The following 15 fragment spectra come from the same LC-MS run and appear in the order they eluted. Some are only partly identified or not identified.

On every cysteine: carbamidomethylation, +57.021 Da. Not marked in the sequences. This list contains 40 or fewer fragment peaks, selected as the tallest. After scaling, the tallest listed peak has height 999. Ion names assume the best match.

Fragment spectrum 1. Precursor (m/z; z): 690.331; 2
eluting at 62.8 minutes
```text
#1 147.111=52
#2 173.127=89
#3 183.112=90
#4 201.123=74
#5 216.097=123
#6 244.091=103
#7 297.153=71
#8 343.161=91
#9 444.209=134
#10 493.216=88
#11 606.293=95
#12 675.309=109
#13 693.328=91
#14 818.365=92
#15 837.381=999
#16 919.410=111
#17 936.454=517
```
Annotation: 493.22 = y(4), 606.29 = y(5), 693.33 = y(6), 837.38 = y(8), 936.45 = y(9), 201.12 = b(2), 444.21 = b(4), 183.11 = b(2)-H2O, 297.15 = b(3)-H2O, 173.13 = a(2), 216.10 = int TN, 244.09 = int NE, 343.16 = int NEV
Peptide: VTNEVGSSICSAR [99%]
Share of listed intensity explained: 88%; Protein match: Titin (TTN, Q8WZ42)

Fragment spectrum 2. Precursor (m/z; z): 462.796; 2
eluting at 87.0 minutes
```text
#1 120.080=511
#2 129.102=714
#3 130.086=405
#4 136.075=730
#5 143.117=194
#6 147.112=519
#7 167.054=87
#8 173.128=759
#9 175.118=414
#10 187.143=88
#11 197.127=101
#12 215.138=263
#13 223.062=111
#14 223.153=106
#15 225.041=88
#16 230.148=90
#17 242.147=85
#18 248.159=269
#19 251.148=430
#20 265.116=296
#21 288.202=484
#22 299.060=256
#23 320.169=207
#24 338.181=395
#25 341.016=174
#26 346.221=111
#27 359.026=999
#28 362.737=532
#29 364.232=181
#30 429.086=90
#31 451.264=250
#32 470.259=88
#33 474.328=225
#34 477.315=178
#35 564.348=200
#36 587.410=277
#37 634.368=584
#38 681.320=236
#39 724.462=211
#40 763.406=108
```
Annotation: 147.11 = y(1), 248.16 = y(2), 474.33 = y(4), 587.41 = y(5), 724.46 = y(6), 362.74 = y(6)++, 338.18 = b(3), 451.26 = b(4), 564.35 = b(5), 129.10 = y(1)-H2O, 130.09 = y(1)-NH3, 230.15 = y(2)-H2O, 320.17 = b(3)-H2O, 173.13 = a(2), 364.23 = int LHL, 477.32 = int LHLL
Peptide: SLHLLLTK [99%]
Share of listed intensity explained: 45%; Protein match: Popeye domain-containing protein 2 (POPDC2, Q9HBU9)

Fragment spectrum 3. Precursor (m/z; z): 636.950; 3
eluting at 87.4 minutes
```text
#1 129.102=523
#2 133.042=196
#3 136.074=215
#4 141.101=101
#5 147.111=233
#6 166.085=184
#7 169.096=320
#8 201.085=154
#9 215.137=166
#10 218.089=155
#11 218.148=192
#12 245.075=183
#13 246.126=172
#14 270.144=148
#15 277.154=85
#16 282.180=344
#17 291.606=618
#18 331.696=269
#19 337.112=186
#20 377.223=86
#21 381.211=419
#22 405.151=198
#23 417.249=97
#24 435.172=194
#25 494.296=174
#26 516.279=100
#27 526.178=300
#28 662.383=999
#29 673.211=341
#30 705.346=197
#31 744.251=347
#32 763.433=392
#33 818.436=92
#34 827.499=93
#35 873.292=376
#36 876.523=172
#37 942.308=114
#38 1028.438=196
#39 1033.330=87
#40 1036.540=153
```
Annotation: 147.11 = y(1), 218.15 = y(2), 381.21 = y(3), 494.30 = y(4), 662.38 = y(6), 331.70 = y(6)++, 763.43 = y(7), 876.52 = y(8), 1036.54 = y(9), 526.18 = b(4), 673.21 = b(5), 337.11 = b(5)++, 744.25 = b(6), 873.29 = b(7), 1033.33 = b(8), 129.10 = y(1)-H2O, 141.10 = int PA-CO, 169.10 = int PA, 201.09 = int AE, 215.14 = int LT, 270.14 = int TPA, 277.15 = int IY, 282.18 = int PAI, 516.28 = int PAIYA, 133.04 = C(cam) immonium, 136.07 = Y immonium
Peptide: HNNCM[+15.9949]AECLTPAIYAK [99%]
Share of listed intensity explained: 73%; Protein match: Creatine kinase S-type, mitochondrial (CKMT2, P17540)

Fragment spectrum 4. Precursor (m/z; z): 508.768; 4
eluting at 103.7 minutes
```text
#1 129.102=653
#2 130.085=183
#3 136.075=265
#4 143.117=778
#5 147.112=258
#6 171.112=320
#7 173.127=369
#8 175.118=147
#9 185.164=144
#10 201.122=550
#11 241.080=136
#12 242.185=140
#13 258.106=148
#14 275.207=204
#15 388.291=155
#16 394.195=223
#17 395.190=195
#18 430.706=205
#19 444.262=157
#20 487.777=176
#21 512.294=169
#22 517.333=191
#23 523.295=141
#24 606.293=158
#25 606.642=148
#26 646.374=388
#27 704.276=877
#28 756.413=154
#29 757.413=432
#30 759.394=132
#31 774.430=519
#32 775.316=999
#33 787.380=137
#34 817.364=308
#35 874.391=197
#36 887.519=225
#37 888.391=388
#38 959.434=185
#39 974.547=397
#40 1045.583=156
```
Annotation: 147.11 = y(1), 275.21 = y(2), 388.29 = y(3), 517.33 = y(4), 646.37 = y(5), 774.43 = y(6), 887.52 = y(7), 444.26 = y(7)++, 974.55 = y(8), 487.78 = y(8)++, 1045.58 = y(9), 523.30 = y(9)++, 171.11 = b(2), 874.39 = b(8), 129.10 = y(1)-H2O, 130.09 = y(1)-NH3, 143.12 = a(2), 173.13 = int SL-CO, 201.12 = int SL, 242.19 = int LK, 258.11 = int QE
Peptide: VASERDTDIASLQEELKK [99%]
Share of listed intensity explained: 54%; Protein match: Sarcolemmal membrane-associated protein (SLMAP, Q14BN4)

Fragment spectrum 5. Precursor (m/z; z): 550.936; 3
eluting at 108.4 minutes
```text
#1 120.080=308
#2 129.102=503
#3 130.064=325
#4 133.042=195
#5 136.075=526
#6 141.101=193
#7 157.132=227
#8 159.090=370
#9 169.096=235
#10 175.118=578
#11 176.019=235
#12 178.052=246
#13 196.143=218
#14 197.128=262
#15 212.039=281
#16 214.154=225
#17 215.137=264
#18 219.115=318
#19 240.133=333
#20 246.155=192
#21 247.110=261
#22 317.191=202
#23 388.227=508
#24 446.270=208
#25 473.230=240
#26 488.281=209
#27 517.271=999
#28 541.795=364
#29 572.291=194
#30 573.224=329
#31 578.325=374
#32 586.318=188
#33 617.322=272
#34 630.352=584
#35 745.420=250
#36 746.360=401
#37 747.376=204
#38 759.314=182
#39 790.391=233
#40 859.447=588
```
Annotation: 473.23 = y(5), 586.32 = y(6), 790.39 = y(15)++, 129.10 = y(1)-H2O
Peptide: AHEGEIEDLALGPDGK [50%]; or SM[+15.9949]SLALGAVTEEEAAR [10%]

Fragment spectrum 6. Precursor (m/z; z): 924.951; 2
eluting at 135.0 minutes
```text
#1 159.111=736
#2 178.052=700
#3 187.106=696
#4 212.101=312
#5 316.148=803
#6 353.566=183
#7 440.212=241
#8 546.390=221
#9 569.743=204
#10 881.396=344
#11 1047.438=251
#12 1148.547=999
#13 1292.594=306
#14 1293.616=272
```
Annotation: 881.40 = y(7), 1148.55 = y(10), 1292.59 = y(12), 187.11 = b(2), 316.15 = b(3), 159.11 = a(2)
Peptide: SVEVAAGSPAVFEAETER [90%]
Share of listed intensity explained: 62%; Protein match: Myosin-binding protein C, cardiac-type (MYBPC3, Q14896)

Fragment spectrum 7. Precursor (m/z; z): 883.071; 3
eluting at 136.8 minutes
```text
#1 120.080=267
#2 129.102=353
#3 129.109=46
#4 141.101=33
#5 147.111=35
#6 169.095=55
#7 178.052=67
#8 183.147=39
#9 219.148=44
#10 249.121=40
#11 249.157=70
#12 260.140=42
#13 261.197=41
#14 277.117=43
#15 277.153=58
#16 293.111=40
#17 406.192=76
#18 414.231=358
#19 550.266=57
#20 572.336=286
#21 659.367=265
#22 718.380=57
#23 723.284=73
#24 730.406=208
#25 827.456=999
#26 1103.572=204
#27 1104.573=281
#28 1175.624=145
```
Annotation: 147.11 = y(1), 572.34 = y(5), 659.37 = y(6), 730.41 = y(7), 827.46 = y(8), 414.23 = y(8)++, 1103.57 = y(10), 260.14 = b(2), 723.28 = b(13)++, 129.10 = y(1)-H2O, 141.10 = int PA-CO, 169.10 = int PA, 249.12 = int FE-CO, 277.12 = int FE, 120.08 = F immonium
Peptide: MKPIEEGAEDDDDVFEPASPNTLK [90%]
Share of listed intensity explained: 76%; Protein match: Popeye domain-containing protein 1 (POPDC1, Q8NE79)

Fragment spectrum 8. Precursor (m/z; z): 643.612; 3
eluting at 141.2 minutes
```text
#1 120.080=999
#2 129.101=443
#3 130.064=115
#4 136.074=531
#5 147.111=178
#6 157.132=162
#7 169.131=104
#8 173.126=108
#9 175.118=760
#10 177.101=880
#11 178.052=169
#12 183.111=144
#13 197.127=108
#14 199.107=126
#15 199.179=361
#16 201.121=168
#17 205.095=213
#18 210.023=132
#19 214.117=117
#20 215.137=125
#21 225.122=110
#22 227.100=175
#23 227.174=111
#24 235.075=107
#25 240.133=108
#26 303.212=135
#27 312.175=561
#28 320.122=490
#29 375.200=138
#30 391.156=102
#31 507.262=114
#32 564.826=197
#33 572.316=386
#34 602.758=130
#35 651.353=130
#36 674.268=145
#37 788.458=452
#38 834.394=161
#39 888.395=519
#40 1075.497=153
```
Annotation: 175.12 = y(1), 312.18 = y(2), 674.27 = y(5), 888.40 = y(7), 205.10 = b(2), 320.12 = b(3), 602.76 = y(10)-NH3++, 177.10 = a(2), 173.13 = int VT-CO, 183.11 = int VT-H2O, 197.13 = int TL-H2O, 201.12 = int VT, 215.14 = int TL, 235.08 = int M[+15.9949]S, 120.08 = F immonium
Peptide: GFDVASMM[+15.9949]SVTLSCDHR [50%]; or GFDVASM[+15.9949]MSVTLSCDHR [40%]
Protein match: Dihydrolipoyllysine-residue acetyltransferase component of pyruvate dehydrogenase complex, mitochondrial (DLAT, P10515)

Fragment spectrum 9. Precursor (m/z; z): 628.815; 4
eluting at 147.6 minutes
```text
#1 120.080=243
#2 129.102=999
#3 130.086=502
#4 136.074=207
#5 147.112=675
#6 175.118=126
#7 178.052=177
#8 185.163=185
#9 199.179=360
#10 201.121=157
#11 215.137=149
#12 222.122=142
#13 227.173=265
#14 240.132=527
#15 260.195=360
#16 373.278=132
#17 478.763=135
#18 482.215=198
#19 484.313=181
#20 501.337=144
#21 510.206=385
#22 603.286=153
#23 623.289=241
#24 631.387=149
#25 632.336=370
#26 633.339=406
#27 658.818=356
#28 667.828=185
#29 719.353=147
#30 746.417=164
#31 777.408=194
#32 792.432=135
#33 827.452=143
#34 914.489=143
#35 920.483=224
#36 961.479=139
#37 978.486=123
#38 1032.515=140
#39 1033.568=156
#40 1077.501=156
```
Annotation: 147.11 = y(1), 260.20 = y(2), 373.28 = y(3), 501.34 = y(4), 777.41 = y(6), 978.49 = y(8), 667.83 = b(11)++, 129.10 = y(1)-H2O, 130.09 = y(1)-NH3, 484.31 = y(4)-NH3, 827.45 = y(7)-CH4SO, 914.49 = y(8)-CH4SO, 240.13 = b(2)-H2O, 658.82 = b(11)-H2O++, 120.08 = F immonium
Peptide: EKSEFKLELDDVTSNM[+15.9949]EQIIK [90%]
Share of listed intensity explained: 49%

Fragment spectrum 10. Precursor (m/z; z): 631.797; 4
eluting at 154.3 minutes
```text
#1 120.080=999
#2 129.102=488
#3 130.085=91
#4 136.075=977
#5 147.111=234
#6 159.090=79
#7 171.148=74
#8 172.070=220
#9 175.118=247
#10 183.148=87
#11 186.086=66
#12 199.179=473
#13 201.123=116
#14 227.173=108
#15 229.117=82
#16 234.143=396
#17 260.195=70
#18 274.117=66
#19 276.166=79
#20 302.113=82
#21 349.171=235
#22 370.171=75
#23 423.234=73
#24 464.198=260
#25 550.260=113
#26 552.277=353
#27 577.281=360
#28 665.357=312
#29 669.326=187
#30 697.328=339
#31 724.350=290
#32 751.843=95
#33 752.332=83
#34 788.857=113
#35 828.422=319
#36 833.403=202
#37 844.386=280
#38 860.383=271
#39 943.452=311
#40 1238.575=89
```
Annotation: 147.11 = y(1), 234.14 = y(2), 349.17 = y(3), 464.20 = y(4), 577.28 = y(5), 724.35 = y(6), 550.26 = b(4), 697.33 = b(5), 860.38 = b(6), 751.84 = b(11)++, 129.10 = y(1)-H2O, 130.09 = y(1)-NH3, 370.17 = b(3)-NH3, 186.09 = int QG, 201.12 = int LD-CO, 229.12 = int LD, 120.08 = F immonium, 136.08 = Y immonium
Peptide: TREYFYYVDHQGQLFLDDSK [99%]
Share of listed intensity explained: 58%

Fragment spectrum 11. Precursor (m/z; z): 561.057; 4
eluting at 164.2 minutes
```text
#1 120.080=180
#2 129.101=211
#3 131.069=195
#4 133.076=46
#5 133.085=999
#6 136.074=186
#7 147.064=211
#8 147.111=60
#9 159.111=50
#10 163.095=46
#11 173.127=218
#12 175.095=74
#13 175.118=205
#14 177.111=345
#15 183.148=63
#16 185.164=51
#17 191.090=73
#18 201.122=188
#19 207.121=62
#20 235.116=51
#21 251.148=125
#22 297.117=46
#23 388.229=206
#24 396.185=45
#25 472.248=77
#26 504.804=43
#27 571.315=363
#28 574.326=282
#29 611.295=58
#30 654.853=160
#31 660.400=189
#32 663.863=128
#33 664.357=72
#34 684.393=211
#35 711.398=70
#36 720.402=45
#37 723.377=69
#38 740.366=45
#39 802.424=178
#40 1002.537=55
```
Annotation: 175.12 = y(1), 388.23 = y(3), 574.33 = y(5), 802.42 = y(7), 1002.54 = y(9), 472.25 = b(4), 571.32 = b(5), 684.39 = b(6), 663.86 = b(12)++, 720.40 = b(13)++, 654.85 = b(12)-H2O++, 711.40 = b(13)-H2O++, 120.08 = F immonium
Peptide: RSEVVILFSAHSLPMSVVNR [90%]
Share of listed intensity explained: 36%

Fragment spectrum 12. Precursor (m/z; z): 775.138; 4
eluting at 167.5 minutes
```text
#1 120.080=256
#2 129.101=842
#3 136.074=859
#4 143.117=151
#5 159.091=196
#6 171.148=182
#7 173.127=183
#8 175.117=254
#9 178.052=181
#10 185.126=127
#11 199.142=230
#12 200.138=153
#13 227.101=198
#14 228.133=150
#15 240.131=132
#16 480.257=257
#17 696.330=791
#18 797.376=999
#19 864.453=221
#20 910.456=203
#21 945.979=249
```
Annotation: 175.12 = y(1), 480.26 = y(4), 696.33 = y(6), 797.38 = y(7), 910.46 = y(8), 200.14 = b(2), 227.10 = int PE, 228.13 = int NI, 120.08 = F immonium, 136.07 = Y immonium
Peptide: AKPEPDILEEEKIYAYPSNITSETGFR [60%]

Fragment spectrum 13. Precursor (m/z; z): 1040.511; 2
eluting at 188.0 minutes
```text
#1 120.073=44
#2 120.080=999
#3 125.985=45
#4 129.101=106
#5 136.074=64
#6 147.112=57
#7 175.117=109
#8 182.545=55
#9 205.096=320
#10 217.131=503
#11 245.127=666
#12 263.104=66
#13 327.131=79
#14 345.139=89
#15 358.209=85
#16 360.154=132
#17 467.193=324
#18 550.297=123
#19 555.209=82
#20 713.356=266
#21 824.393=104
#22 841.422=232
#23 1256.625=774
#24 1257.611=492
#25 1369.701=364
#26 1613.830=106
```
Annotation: 175.12 = y(1), 550.30 = y(4), 713.36 = y(5), 841.42 = y(6), 1256.63 = y(10), 1369.70 = y(11), 1613.83 = y(13), 205.10 = b(2), 467.19 = b(4), 824.39 = b(7), 217.13 = int PF-CO, 245.13 = int PF, 263.10 = int FD, 358.21 = int PFI, 360.15 = int FDP, 120.08 = F immonium, 136.07 = Y immonium
Peptide: FGFDPFISTNIQYFLDR [99%]
Share of listed intensity explained: 83%; Protein match: [Pyruvate dehydrogenase (acetyl-transferring)] kinase isozyme 3, mitochondrial (PDK3, Q15120)

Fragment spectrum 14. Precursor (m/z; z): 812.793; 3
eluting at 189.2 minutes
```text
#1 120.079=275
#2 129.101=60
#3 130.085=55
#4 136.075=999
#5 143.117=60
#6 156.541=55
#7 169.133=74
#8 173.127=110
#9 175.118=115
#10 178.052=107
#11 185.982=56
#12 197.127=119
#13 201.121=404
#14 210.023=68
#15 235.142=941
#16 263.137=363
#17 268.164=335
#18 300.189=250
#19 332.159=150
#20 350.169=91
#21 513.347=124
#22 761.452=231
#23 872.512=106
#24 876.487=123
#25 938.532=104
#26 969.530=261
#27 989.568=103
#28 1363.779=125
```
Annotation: 513.35 = y(4), 761.45 = y(6), 876.49 = y(7), 989.57 = y(8), 1363.78 = y(11), 872.51 = y(15)++, 263.14 = b(2), 350.17 = b(3), 129.10 = y(1)-H2O, 130.09 = y(1)-NH3, 332.16 = b(3)-H2O, 235.14 = a(2), 169.13 = int PV-CO, 173.13 = int SL-CO, 197.13 = int PV, 201.12 = int SL, 268.16 = int PVA, 300.19 = int VSL, 120.08 = F immonium, 136.08 = Y immonium
Peptide: YVSLVMPVALFNLIDTFPLRK [90%]
Share of listed intensity explained: 86%; Protein match: Sushi repeat-containing protein SRPX (SRPX, P78539)

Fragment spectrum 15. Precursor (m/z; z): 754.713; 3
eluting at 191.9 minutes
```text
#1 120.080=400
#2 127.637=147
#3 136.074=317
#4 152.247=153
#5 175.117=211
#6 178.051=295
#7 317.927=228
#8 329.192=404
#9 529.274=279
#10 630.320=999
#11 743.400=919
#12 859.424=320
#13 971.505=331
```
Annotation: 175.12 = y(1), 329.19 = y(3), 529.27 = y(5), 630.32 = y(6), 743.40 = y(7), 971.51 = y(9), 136.07 = Y immonium
Peptide: DALCAIIYEEIDILTAEGPR [90%]
Share of listed intensity explained: 69%; Protein match: Titin (TTN, Q8WZ42)

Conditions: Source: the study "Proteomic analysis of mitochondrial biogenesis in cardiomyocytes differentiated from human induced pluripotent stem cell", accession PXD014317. The study covers Homo sapiens and Mus musculus. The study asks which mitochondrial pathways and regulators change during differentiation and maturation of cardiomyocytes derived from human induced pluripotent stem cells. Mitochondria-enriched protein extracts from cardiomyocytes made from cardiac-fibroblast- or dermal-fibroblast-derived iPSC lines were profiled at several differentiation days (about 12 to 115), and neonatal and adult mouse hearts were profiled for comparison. Sample conditions: material: iPSC-derived cardiomyocytes; time: day 115 of differentiation; extract: mitochondria-enriched protein extract. Cleavage enzyme: trypsin. Acquired on Q Exactive.